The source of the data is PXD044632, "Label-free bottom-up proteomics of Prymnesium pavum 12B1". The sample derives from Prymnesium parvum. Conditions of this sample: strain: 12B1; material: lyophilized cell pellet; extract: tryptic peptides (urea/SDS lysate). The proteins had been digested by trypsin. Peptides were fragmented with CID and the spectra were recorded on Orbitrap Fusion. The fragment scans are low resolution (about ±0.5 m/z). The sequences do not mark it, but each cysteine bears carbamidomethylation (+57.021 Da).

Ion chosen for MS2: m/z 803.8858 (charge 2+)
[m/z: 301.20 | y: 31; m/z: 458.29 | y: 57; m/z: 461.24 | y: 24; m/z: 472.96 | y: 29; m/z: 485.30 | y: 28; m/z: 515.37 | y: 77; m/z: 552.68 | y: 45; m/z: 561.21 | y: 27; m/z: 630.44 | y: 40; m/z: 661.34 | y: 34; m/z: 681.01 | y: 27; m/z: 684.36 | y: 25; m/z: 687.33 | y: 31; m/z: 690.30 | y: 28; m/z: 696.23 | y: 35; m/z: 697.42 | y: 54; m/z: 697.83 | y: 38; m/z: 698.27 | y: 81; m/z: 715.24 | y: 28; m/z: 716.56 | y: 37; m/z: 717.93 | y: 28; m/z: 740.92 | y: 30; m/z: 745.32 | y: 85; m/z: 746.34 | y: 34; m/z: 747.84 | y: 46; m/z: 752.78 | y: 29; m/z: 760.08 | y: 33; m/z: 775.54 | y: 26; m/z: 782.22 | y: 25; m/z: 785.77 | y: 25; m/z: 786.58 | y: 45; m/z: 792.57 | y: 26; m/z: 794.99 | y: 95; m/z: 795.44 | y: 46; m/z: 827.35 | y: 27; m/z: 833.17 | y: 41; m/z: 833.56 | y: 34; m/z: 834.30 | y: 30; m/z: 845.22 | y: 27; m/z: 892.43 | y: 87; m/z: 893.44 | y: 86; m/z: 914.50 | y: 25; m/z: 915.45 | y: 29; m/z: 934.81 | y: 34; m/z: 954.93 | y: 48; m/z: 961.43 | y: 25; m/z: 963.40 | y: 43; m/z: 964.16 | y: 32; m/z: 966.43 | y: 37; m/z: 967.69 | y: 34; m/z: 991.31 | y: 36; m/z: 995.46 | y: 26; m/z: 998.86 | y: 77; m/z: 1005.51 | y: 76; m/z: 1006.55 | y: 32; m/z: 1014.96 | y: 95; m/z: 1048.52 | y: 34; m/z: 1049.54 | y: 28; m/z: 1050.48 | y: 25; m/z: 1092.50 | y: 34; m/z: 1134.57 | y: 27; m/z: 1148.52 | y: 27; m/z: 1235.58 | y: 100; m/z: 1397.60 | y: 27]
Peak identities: 458.29 y4; 515.37 y5 +G; 630.44 y6 +D; 745.32 y7 +D; 892.43 y8 +F; 1005.51 y9 +L; 1134.57 y10 +E; 1235.58 y11 +T; 775.54 y14^2 +NSI; 715.24 b7; 1092.50 b10 +FDD; 794.99 p-H2O^2; 746.34 y7 13C; 1006.55 y9 13C
Ranked matches:
* GNSITELFDDGPSVR, 99%
Modifications: none
Precursor error: -4.0 ppm
Intensity explained: 30%
Bond coverage: 9 of 14
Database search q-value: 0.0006
From protein: Uncharacterized protein (AB1Y20_002668, A0AB34JA00)
Position in protein: 1297-1311
Organism: Prymnesium parvum
Precursor neutral mass: 1605.757 Da